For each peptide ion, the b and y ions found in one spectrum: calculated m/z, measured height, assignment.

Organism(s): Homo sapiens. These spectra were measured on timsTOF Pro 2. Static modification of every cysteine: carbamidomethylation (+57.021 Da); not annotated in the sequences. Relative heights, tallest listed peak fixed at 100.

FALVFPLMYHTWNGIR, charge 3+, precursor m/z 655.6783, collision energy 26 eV
BEGIN PEAKS
{219.1128, 62} b2
{332.1969, 52} b3
{431.2653, 53} b4
{523.7620, 41} y8(2+)
{578.3337, 27} b5
{645.3467, 28} y5
{675.3865, 38} b6
{694.3506, 100} y11(2+)
{746.3944, 26} y6
{767.8848, 86} y12(2+)
{817.4190, 70} y13(2+)
{873.9611, 59} y14(2+)
{883.4533, 35} y7
{909.4796, 82} y15(2+)
{919.5110, 41} b8
{1046.5166, 24} y8
{1177.5571, 30} y9
{1290.6412, 36} y10
END PEAKS

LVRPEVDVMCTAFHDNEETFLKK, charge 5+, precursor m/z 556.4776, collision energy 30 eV
BEGIN PEAKS
{298.1818, 15} b5(2+)
{388.2918, 27} y3
{454.7636, 43} b8(2+)
{535.3602, 36} y4
{595.3562, 46} b5
{630.8146, 30} y10(2+)
{694.4246, 17} b6
{704.3488, 25} y11(2+)
{739.8674, 50} y12(2+)
{765.4505, 49} y6
{790.3912, 52} y13(2+)
{809.4516, 100} b7
{870.4065, 27} y14(2+)
{894.4931, 27} y7
{908.5200, 41} b8
{935.9268, 37} y15(2+)
{1008.5360, 13} y8
{1039.5604, 37} b9
{1123.5630, 40} y9
END PEAKS

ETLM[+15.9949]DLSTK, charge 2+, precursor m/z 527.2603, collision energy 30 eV
BEGIN PEAKS
{248.1605, 74} y2
{335.1925, 100} y3
{448.2766, 48} y4
{563.3035, 58} y5
{710.3389, 71} y6
{823.4230, 42} y7
{924.4706, 37} y8
END PEAKS

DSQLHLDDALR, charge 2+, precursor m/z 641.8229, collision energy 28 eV
BEGIN PEAKS
{444.2089, 49} b4
{474.2671, 42} y4
{581.2678, 65} b5
{589.2940, 100} y5
{694.3519, 39} b6
{702.3781, 52} y6
{809.3788, 58} b7
{839.4370, 54} y7
{924.4058, 12} b8
{1080.5796, 34} y9
END PEAKS